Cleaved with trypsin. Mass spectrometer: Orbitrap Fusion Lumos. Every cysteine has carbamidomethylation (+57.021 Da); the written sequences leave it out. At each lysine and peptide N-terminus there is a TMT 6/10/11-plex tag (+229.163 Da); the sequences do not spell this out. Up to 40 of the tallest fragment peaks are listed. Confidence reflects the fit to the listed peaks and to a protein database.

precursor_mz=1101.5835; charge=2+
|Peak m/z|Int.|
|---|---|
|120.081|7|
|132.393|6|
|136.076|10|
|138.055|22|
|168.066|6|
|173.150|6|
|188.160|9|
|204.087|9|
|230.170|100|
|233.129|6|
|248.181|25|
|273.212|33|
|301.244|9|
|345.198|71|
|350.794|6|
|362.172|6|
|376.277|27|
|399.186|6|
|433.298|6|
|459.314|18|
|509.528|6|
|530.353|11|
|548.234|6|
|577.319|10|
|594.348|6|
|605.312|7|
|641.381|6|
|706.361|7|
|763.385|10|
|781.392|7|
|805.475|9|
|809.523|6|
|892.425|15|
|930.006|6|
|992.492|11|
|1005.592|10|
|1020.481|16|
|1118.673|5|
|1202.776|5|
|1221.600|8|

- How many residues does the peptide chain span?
  The peptide is 15 residues long.

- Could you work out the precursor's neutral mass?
  From (m/z − 1.00728) × 2 we get 2201.152 Da.

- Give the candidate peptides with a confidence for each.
  DPYTGEQISLFQAM(ox)K
How sure: 99%

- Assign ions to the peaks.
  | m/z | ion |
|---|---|
| 230.170 | cleaved tag |
| 345.198 | b1+ |
| 376.277 | y1+ |
| 459.314 | y2-CH4SO+ |
| 1020.481 | b7+ |
| 892.425 | b6+ |
| 530.353 | y3-CH4SO+ |
| 992.492 | a7+ |
| 577.319 | a3+ |
| 1005.592 | y7-CH4SO+ |
| 136.076 | imm Y |
| 763.385 | b5+ |
| 805.475 | y5-CH4SO+ |
| 706.361 | b4+ |
| 605.312 | b3+ |
| 120.081 | imm F |
| 362.172 | int. PYT |
| 548.234 | int. PYTGE |
| 594.348 | y3+ |
| 1118.673 | y8-CH4SO+ |

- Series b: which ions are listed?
  b1, b3, b4, b5, b6 and b7.